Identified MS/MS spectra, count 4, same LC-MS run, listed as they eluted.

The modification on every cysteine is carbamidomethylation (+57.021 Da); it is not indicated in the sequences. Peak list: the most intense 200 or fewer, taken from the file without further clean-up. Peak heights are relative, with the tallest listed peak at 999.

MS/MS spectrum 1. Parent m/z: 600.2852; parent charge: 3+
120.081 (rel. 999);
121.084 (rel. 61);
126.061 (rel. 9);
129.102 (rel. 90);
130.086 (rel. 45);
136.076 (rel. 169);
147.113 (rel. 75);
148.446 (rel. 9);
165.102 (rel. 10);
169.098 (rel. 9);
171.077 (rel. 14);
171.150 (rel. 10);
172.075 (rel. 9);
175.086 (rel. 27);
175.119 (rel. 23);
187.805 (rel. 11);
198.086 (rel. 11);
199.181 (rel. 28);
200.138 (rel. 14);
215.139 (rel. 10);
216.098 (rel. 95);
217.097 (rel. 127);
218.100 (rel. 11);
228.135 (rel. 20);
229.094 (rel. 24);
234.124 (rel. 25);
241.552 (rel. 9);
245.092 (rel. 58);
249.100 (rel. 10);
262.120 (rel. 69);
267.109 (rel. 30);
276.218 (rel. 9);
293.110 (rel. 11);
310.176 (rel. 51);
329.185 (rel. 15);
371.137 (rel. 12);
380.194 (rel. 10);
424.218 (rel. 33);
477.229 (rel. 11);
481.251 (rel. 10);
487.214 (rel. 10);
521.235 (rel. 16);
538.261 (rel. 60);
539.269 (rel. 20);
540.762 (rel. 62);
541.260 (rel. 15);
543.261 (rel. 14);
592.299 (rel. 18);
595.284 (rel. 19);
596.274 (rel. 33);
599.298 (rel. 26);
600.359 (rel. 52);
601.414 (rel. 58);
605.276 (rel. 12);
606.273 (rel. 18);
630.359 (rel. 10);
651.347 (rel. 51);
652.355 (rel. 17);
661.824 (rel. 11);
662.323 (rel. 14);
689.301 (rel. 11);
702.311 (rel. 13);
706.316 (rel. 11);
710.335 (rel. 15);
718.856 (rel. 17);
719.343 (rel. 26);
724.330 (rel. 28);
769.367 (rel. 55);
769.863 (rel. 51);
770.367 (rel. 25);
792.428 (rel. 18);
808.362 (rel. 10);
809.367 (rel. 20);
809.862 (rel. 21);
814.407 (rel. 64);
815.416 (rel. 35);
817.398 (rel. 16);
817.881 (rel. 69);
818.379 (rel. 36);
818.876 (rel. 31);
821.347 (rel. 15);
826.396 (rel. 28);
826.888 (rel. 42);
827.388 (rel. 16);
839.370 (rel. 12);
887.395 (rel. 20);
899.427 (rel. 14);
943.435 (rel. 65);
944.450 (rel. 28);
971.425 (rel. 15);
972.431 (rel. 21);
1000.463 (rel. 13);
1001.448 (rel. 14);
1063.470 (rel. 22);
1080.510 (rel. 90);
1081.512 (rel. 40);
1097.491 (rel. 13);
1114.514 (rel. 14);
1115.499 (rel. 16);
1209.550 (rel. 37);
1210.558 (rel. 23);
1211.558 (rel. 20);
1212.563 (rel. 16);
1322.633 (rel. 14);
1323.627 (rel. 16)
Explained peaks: y1 = 147.113, y2 = 310.176, y3 = 424.218, y4 = 538.261, y5 = 651.347, y6 = 814.407, y7 = 943.435, y8 = 1080.510, y8(2+) = 540.762, y9 = 1209.550, y9(2+) = 605.276, y10 = 1322.633, y10(2+) = 661.824, y11(2+) = 718.856, y12(2+) = 769.367, y13(2+) = 826.396, b2 = 262.120, b6 = 719.343, y1-18 = 129.102, y1-17 = 130.086, y4-17 = 521.235, y8-17 = 1063.470, y9-18(2+) = 596.274, y11-17(2+) = 710.335, y13-18(2+) = 817.398, b2-17 = 245.092, b6-17 = 702.311, b7-17 = 839.370, a2 = 234.124, int. NT-18 = 198.086, int. NL-28 = 200.138, int. NT = 216.098, int. NL = 228.135, int. NN = 229.094, int. EH-18 = 249.100, int. EH = 267.109, int. EY = 293.110, int. LEH = 380.194, F immonium = 120.081, Y immonium = 136.076, F immonium+i = 121.084, y4+i = 539.269, y8(2+)+i = 541.260, y5+i = 652.355, y10(2+)+i = 662.323, y12(2+)+i = 769.863, y12(2+)+2i = 770.367, y6+i = 815.416, y8+i = 1081.512, y9+i = 1210.558, y9+2i = 1211.558, y9+3i = 1212.563, y10+i = 1323.627
Sequence: FNTNLEHEYINNYK 99%
Stretches of unproven order: none

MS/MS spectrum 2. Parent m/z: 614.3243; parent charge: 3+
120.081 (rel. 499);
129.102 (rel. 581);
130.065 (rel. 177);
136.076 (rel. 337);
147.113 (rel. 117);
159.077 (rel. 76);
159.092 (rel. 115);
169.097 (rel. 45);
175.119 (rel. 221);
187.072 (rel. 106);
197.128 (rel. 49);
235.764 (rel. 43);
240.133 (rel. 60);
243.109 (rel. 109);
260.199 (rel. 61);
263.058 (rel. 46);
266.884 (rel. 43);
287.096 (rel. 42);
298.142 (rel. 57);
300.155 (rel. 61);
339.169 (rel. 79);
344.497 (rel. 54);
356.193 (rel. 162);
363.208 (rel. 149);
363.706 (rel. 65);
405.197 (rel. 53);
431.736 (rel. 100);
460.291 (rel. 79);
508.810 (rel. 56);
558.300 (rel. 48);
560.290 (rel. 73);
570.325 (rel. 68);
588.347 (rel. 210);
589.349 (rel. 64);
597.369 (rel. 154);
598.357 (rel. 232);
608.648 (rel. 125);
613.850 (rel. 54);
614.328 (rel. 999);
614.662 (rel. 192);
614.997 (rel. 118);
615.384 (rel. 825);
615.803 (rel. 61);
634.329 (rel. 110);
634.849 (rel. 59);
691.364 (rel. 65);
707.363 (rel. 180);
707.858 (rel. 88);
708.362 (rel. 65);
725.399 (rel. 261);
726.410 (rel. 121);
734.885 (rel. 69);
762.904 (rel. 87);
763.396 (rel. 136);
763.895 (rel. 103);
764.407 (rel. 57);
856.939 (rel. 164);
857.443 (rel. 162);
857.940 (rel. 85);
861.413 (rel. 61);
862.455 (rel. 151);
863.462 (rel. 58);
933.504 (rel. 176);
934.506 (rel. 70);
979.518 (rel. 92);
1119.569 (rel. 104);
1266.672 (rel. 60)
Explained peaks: y1 = 175.119, y4 = 460.291, y5 = 588.347, y6 = 725.399, y6(2+) = 363.208, y7 = 862.455, y7(2+) = 431.736, y8 = 933.504, y9 = 1119.569, y9(2+) = 560.290, y10 = 1266.672, y11(2+) = 707.363, y14(2+) = 856.939, b8 = 979.518, y5-18 = 570.325, b2-17 = 169.097, b3-17 = 298.142, b5-17 = 558.300, prec-17(3+) = 608.648, prec(3+) = 614.328, int. GE-28 = 159.077, int. GE = 187.072, int. GEL = 300.155, F immonium = 120.081, W immonium = 159.092, y5+i = 589.349, prec(3+)+i = 614.662, prec(3+)+2i = 614.997, y14(2+)+i = 857.443, y14(2+)+2i = 857.940, y7+i = 863.462, y8+i = 934.506
Sequence: KGELFFWAHHQLTAR 99%
Stretches of unproven order: G2-L4, L12-A14

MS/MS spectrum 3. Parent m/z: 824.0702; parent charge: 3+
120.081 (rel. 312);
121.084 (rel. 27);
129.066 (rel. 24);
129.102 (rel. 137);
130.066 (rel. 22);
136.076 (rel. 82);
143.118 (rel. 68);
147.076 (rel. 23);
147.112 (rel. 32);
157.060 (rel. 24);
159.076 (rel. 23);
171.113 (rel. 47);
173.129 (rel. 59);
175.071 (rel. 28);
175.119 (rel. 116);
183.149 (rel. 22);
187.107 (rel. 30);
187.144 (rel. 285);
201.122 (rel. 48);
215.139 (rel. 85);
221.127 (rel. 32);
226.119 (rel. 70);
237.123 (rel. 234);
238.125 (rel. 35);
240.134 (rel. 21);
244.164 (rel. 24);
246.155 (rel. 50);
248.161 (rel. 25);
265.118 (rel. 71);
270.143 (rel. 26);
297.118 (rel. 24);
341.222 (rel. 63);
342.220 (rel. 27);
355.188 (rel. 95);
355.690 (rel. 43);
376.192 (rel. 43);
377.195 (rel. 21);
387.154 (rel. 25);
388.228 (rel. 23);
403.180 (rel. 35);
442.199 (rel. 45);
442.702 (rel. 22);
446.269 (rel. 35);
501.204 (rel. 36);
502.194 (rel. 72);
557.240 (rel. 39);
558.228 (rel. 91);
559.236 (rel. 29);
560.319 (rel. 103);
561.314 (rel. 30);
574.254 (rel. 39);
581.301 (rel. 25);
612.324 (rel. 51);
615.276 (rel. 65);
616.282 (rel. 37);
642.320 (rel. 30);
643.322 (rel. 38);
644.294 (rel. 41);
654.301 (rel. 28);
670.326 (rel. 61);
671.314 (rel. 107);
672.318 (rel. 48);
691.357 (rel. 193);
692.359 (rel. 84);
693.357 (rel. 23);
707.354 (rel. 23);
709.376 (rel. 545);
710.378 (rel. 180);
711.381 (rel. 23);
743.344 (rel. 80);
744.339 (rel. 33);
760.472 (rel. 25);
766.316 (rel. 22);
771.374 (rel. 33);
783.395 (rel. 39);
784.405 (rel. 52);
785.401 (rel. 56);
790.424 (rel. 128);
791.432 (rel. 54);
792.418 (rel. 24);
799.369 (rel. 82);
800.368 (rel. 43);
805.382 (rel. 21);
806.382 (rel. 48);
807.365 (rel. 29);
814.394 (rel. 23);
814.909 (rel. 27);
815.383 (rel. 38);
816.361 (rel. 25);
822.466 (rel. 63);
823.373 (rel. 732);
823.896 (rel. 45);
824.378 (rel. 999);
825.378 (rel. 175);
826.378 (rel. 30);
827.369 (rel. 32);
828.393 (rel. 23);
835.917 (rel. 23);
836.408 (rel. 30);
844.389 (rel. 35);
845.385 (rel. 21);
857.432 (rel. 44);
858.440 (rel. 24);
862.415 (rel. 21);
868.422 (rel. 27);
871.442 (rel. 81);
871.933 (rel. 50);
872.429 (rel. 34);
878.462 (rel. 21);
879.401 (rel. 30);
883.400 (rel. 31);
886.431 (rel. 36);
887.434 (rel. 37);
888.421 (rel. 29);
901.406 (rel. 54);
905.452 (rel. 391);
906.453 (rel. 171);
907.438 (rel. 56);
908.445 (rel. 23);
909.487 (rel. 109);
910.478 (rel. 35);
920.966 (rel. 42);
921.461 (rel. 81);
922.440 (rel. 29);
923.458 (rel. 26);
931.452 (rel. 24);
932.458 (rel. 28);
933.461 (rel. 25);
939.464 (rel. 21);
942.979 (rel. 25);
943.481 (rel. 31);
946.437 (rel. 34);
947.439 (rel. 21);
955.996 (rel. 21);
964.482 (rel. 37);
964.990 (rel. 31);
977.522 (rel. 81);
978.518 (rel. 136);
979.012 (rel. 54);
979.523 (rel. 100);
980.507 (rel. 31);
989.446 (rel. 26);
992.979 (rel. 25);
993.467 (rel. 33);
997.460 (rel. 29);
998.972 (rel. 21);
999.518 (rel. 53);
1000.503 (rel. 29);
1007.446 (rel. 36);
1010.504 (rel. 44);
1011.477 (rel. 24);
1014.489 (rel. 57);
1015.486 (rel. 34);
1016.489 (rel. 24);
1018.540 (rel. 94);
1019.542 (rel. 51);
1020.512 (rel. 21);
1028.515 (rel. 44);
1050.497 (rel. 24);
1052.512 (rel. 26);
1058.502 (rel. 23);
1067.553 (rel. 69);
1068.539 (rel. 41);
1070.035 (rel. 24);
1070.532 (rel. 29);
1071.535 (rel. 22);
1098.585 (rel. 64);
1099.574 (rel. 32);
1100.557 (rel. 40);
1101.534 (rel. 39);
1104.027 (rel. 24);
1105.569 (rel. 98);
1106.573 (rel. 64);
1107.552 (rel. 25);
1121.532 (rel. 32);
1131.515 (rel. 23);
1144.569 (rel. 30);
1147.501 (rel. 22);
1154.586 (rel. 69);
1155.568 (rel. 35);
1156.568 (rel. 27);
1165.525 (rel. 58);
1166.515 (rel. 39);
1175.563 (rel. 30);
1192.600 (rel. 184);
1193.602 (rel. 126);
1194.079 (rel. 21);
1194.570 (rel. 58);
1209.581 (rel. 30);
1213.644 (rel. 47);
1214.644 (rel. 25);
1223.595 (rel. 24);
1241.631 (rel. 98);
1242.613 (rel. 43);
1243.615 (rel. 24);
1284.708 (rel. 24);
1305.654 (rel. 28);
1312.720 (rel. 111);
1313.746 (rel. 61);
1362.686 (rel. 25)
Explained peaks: y1 = 175.119, y2 = 246.155, y4 = 446.269, y5 = 560.319, y6 = 691.357, y7 = 790.424, y8 = 905.452, y9 = 1018.540, y10 = 1105.569, y11 = 1192.600, y13 = 1362.686, b2 = 265.118, b6 = 766.316, b7 = 879.401, b8 = 1007.446, b10 = 1165.525, y3-17 = 342.220, y8-18 = 887.434, y8-17 = 888.421, y11-17 = 1175.563, b8-18 = 989.446, b10-18 = 1147.501, a2 = 237.123, int. SSID = 403.180, int. PQEM[+15.9949] = 502.194, int. PQEM[+15.9949]IQ = 743.344, Y immonium = 136.076, a2+i = 238.125, y6+i = 692.359, y6+2i = 693.357, y7+i = 791.432, y8+i = 906.453, y9+i = 1019.542, y10+i = 1106.573, y11+i = 1193.602
Sequence: TYPQEM[+15.9949]IQTGISSIDVMNSIAR 99%
Stretches of unproven order: T1-Y2, P3-M6, S19-I20

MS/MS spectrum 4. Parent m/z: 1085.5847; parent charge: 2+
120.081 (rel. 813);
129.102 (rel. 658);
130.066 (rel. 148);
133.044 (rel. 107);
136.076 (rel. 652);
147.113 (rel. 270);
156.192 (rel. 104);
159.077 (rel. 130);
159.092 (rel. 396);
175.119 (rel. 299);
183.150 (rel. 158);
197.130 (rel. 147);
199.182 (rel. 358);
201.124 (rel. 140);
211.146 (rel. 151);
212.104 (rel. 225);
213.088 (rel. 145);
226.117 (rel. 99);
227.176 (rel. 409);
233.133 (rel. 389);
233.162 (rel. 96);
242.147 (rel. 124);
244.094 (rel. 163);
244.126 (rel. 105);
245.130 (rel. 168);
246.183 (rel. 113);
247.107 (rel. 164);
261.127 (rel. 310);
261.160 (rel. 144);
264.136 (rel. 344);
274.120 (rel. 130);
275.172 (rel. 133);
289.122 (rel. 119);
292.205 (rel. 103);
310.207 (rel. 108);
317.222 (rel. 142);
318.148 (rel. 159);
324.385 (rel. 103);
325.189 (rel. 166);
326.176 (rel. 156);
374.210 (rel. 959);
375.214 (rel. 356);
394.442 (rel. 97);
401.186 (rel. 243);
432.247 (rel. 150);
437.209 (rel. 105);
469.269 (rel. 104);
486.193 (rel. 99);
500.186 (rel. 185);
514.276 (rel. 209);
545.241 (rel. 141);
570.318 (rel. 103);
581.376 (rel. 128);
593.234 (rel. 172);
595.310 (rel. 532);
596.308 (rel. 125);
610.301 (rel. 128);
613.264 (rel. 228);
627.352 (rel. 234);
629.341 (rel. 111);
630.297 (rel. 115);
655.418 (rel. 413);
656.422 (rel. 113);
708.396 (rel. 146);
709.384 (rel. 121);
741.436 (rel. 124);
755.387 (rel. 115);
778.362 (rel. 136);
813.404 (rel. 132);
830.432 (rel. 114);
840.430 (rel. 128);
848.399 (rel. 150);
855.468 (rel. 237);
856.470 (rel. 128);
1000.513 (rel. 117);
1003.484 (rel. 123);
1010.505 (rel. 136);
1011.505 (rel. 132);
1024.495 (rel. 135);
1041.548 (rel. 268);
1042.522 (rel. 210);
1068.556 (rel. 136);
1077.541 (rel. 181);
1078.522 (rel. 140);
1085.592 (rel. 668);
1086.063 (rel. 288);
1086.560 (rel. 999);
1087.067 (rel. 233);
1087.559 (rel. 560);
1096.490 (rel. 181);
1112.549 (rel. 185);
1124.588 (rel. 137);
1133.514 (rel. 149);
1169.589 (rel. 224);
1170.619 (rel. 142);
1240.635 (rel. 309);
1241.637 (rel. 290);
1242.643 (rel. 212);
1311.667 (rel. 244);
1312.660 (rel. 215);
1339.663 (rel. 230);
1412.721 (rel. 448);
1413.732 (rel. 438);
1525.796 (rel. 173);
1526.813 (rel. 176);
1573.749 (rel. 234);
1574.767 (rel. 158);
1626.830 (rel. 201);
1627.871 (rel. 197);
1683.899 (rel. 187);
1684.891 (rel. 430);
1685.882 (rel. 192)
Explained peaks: y1 = 147.113, y2 = 246.183, y3 = 317.222, y4 = 432.247, y5 = 595.310, y6 = 708.396, y7 = 855.468, y8 = 1041.548, y9 = 1169.589, y10 = 1240.635, y11 = 1311.667, y12 = 1412.721, y13 = 1525.796, y14 = 1626.830, y15 = 1683.899, b2 = 227.176, b3 = 374.210, y1-18 = 129.102, y8-17 = 1024.495, b6-18 = 627.352, a2 = 199.182, prec(2+) = 1085.592, int. M[+15.9949]IG = 318.148, int. WFIY = 610.301, F immonium = 120.081, Y immonium = 136.076, W immonium = 159.092, b3+i = 375.214, y5+i = 596.308, y7+i = 856.470, y10+i = 1241.637, y10+2i = 1242.643, y11+i = 1312.660, y12+i = 1413.732
Sequence: IIM[+15.9949]IGTLTAAQWFIYDAVK 99%
Stretches of unproven order: none

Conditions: Proteins were cut into peptides with trypsin. Analysis was carried out on Q Exactive HF.